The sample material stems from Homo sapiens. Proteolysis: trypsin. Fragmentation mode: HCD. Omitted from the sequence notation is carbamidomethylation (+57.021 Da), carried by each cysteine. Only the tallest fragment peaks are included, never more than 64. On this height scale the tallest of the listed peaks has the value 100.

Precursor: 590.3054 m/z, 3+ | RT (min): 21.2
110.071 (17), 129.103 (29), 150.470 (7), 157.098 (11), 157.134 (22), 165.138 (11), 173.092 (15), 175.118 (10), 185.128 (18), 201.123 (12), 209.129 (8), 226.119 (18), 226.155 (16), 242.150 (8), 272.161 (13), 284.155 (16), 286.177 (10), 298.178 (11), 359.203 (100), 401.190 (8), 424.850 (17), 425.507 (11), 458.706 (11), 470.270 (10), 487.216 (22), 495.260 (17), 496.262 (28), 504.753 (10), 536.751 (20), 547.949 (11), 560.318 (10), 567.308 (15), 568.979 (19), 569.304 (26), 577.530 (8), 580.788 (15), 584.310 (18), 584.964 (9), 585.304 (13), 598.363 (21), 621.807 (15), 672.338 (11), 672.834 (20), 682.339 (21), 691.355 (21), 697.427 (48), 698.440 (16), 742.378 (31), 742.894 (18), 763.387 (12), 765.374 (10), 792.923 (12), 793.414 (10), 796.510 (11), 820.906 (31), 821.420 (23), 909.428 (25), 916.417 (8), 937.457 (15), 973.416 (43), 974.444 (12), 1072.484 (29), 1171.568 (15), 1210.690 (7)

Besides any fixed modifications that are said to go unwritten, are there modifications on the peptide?
Affirmative: oxidation on M11.

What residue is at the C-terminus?
Arginine, written R.

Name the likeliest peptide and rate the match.
KPSITAVVGSM(+15.99)DAHPSR
ID confidence: almost certain
Close rivals: none in contention

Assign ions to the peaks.
imm(H)	110.071
b3++	157.098
int. TA	173.092
y1	175.118
int. SI	201.123
b2-NH3	209.129
b2	226.155
int. TAV	272.161
y5++	284.155
int. ITA	286.177
int. PSI	298.178
y3	359.203
y8++	458.706
y9++	487.216
y4	496.262
y10++	536.751
y5	567.308
prec-CH4SO+++	568.979
prec-H2O+++	584.310
b6	598.363
y12++	621.807
y6	682.339
b7	697.427
y15-H2O++	763.387
y16++	820.906
y9-CH4SO	909.428
y9	973.416
y10	1072.484
y11	1171.568

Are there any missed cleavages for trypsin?
Count: 0.

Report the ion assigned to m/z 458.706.
The peak at m/z 458.706 comes from y8++, that is, the last 8 residues (SMDAHPSR), charge 2+.

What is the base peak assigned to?
The annotation at m/z 359.203 is y3, which stands for the last 3 residues (PSR), charge 1+.